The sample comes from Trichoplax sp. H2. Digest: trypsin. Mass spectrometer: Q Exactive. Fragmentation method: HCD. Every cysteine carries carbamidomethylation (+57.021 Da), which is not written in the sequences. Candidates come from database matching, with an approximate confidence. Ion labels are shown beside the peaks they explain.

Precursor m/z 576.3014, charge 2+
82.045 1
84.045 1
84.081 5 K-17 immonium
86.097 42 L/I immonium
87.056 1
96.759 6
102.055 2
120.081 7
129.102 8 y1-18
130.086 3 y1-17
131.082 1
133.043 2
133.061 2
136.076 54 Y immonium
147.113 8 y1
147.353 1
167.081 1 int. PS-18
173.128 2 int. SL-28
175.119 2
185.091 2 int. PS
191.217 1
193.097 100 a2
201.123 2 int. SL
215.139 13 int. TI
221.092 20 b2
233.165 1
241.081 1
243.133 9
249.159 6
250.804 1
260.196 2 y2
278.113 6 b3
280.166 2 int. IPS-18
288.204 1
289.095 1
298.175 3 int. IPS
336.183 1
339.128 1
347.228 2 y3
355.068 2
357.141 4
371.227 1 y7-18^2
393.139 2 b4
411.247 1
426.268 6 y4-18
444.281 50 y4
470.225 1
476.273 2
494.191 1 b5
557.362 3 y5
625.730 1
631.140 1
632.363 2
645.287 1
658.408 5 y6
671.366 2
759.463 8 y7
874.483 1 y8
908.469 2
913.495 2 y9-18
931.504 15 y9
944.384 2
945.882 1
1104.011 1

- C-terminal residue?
  Lysine, symbol K.

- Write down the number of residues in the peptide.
  Length: 11 residues.

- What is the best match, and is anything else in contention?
  GYGDTTIPSLK - firm